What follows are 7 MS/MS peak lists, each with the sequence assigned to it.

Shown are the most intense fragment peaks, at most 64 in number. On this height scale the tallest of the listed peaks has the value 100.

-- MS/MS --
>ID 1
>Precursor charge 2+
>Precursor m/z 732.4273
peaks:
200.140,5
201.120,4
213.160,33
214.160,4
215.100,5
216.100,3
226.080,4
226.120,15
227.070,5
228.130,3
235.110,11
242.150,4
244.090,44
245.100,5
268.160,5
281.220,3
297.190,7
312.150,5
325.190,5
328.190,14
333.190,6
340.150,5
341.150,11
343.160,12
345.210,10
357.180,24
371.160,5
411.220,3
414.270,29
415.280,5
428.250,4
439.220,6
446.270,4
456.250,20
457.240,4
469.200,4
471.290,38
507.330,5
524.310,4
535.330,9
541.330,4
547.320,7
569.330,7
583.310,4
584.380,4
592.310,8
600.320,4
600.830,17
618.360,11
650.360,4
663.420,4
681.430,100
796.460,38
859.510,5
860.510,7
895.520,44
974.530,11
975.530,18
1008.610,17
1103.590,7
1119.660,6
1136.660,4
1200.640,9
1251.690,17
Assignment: LVDQLVDPLGPGIK (very high)
Modifications: none
Explained intensity: 57%
Bond coverage: 9 of 13
Peaks accounted for:
b2+: 213.160
int QL: 242.150
int LGPG: 325.190
b3+: 328.190
int VDQ: 343.160
int DQL: 357.180
y4+: 414.270
a4+: 428.250
b4-NH3+: 439.220
b4+: 456.250
y5+: 471.290
b5+: 569.330
y6+: 584.380
y7+: 681.430
y8+: 796.460
y9+: 895.520
y10+: 1008.610
y11-NH3+: 1119.660
y11+: 1136.660
y12+: 1251.690

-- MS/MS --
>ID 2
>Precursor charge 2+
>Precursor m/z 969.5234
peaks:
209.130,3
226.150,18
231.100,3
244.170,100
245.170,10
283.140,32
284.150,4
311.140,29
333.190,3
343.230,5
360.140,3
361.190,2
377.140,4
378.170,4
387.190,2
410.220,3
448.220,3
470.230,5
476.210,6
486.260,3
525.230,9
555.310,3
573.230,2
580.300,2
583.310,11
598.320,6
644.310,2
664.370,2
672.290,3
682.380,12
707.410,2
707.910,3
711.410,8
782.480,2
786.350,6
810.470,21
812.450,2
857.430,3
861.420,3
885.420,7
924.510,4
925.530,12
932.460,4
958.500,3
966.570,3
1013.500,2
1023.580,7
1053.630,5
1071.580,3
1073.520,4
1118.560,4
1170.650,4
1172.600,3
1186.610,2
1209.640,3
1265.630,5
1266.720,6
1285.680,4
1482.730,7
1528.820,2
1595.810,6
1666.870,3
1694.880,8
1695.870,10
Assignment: FYVDFGGVKPVGSELVPK (very high)
Modifications: none
Explained intensity: 65%
Bond coverage: 11 of 17
Peaks accounted for:
y2+: 244.170
a2+: 283.140
b2+: 311.140
y3+: 343.230
int FGGV: 361.190
int GSEL: 387.190
b4+: 525.230
int PVGSEL: 583.310
a5+: 644.310
b5+: 672.290
y14++: 707.410
y14++ iso1: 707.910
y7-H2O+: 711.410
b7+: 786.350
y8-H2O+: 810.470
b8+: 885.420
y9+: 925.530
b9+: 1013.500
y10+: 1053.630
b11+: 1209.640
y13+: 1266.720
b14+: 1482.730
y15+: 1528.820
b15+: 1595.810
b16+: 1694.880
b16+ iso1: 1695.870

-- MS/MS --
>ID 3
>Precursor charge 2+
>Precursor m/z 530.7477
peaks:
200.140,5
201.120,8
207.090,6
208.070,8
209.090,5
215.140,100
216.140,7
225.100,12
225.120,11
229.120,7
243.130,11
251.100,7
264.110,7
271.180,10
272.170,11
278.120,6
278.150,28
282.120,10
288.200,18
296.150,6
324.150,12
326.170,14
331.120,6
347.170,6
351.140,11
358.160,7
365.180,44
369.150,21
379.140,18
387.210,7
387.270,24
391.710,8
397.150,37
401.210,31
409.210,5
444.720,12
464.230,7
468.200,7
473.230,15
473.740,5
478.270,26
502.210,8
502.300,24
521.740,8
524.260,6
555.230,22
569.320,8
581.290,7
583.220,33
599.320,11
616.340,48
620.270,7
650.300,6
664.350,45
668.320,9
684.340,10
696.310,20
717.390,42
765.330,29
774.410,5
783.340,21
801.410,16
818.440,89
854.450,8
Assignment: DGSHWLSMK (very high)
Modifications: none
Explained intensity: 43%
Bond coverage: 7 of 8
Peaks accounted for:
int GSH-H2O: 264.110
y2+: 278.150
int GSH: 282.120
y3-H2O+: 347.170
y3+: 365.180
a4+: 369.150
b4-H2O+: 379.140
b4+: 397.150
y6++: 401.210
y7++: 444.720
y8-H2O++: 464.230
int GSHW: 468.200
y8++: 473.230
y4+: 478.270
p-H2O++: 521.740
int SHWL: 524.260
a5+: 555.230
b5+: 583.220
y5+: 664.350
b6+: 696.310
b7-H2O+: 765.330
b7+: 783.340
y6+: 801.410

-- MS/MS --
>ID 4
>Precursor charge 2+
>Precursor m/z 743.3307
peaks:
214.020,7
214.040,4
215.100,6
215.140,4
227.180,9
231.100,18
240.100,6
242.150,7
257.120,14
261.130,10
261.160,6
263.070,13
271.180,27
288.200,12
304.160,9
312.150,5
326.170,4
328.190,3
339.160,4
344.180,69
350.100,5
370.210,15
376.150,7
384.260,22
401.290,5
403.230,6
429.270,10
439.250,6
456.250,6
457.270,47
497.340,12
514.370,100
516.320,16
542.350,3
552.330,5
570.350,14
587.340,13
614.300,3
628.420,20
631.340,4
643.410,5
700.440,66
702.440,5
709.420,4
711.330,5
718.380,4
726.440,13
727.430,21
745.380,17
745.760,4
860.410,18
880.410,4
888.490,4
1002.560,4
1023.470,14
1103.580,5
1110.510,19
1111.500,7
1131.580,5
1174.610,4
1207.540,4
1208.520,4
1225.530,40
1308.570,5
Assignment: IM[Oxidation]DSYDNDLVER (very high)
Modifications: oxidation on M2
Explained intensity: 21%
Bond coverage: 9 of 11
Peaks accounted for:
b2+: 261.130
y2+: 304.160
b3+: 376.150
y3+: 403.230
y4+: 516.320
y5+: 631.340
p-CH4SO++: 711.330
y6+: 745.380
y7+: 860.410
y8+: 1023.470
y9+: 1110.510
y10-H2O+: 1207.540
y10-NH3+: 1208.520
y10+: 1225.530
y11-CH4SO+: 1308.570

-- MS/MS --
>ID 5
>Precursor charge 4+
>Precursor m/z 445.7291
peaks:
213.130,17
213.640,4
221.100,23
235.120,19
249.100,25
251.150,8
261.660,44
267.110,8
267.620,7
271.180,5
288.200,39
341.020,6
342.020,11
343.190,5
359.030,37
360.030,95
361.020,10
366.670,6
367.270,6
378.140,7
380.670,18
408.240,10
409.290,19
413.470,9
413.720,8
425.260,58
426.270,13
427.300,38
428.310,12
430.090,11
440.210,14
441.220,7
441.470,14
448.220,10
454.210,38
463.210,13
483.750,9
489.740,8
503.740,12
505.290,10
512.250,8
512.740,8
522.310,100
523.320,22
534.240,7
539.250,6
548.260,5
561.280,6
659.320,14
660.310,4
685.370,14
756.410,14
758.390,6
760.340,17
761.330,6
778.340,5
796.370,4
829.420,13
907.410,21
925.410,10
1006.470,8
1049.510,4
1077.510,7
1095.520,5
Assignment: EHERPEFVAYPHLR (very high)
Modifications: none
Explained intensity: 56%
Bond coverage: 8 of 13
Peaks accounted for:
y3++: 213.130
b2-H2O+: 249.100
int HL: 251.150
y4++: 261.660
b2+: 267.110
b4-H2O++: 267.620
y2-NH3+: 271.180
y2+: 288.200
y5++: 343.190
b3-H2O+: 378.140
b6-H2O++: 380.670
y3-NH3+: 408.240
y3+: 425.260
p-H2O++++: 441.220
p-NH3++++: 441.470
b7-H2O++: 454.210
b7++: 463.210
b8-H2O++: 503.740
y4-NH3+: 505.290
b8++: 512.740
y4+: 522.310
b4-H2O+: 534.240
b9-H2O++: 539.250
b9++: 548.260
y5+: 685.370
y6+: 756.410
b6-H2O+: 760.340
b6-NH3+: 761.330
b6+: 778.340
b7-H2O+: 907.410
b7+: 925.410
b8-H2O+: 1006.470
b9-H2O+: 1077.510
b9+: 1095.520

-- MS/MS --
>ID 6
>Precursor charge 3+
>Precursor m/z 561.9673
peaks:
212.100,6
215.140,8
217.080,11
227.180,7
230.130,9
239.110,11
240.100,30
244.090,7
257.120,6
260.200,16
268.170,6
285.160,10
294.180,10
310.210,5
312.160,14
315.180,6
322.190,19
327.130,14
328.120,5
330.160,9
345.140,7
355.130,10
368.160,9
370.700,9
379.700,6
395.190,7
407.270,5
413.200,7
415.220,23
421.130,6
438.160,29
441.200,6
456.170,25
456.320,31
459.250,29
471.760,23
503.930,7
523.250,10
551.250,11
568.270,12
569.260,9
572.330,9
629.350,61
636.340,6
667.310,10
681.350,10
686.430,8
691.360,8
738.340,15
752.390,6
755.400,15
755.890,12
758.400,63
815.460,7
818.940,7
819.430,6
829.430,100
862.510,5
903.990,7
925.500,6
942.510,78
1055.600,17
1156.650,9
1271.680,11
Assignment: GVQQDTILAEGLHFR (very high)
Modifications: none
Explained intensity: 59%
Bond coverage: 12 of 14
Peaks accounted for:
int TI: 215.140
int DT: 217.080
y3++: 230.130
b3+: 285.160
y5++: 315.180
y2+: 322.190
int QDT-H2O: 327.130
int QDT: 345.140
y6-H2O++: 370.700
y6++: 379.700
y7++: 415.220
y3+: 459.250
y8++: 471.760
y4+: 572.330
y5+: 629.350
y11++: 636.340
y12-H2O++: 691.360
b14++: 755.400
y13-NH3++: 755.890
y6+: 758.400
y7+: 829.430
y8-NH3+: 925.500
y8+: 942.510
y9+: 1055.600
y10+: 1156.650
y11+: 1271.680

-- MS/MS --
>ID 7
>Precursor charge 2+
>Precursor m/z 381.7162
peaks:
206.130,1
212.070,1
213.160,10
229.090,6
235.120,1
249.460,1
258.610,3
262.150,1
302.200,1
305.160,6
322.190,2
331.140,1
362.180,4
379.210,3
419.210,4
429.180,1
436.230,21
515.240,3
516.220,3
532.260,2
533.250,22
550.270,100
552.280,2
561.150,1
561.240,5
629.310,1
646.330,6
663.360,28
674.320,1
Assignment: VLNGGFR (very high)
Modifications: none
Explained intensity: 84%
Bond coverage: 5 of 6
Peaks accounted for:
b2+: 213.160
y2-NH3+: 305.160
y2+: 322.190
y3-NH3+: 362.180
y3+: 379.210
y4-NH3+: 419.210
y4+: 436.230
y5-NH3+: 533.250
y5+: 550.270
y6-NH3+: 646.330
y6+: 663.360

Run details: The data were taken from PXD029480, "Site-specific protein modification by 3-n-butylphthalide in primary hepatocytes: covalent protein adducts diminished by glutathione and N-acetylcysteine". The sample was prepared from Rattus norvegicus. The study compares the hepatotoxicity of 3-n-butylphthalide and its major metabolites in primary human and rat hepatocytes, and maps covalent protein adducts formed by the reactive metabolite 3-OH-NBP. It also tests whether glutathione or N-acetylcysteine reduces these adducts. The single deposited run appears to be a control sample from rat hepatocytes. The protein sample was treated with trypsin for digestion. Acquisition instrument: Q Exactive HF-X.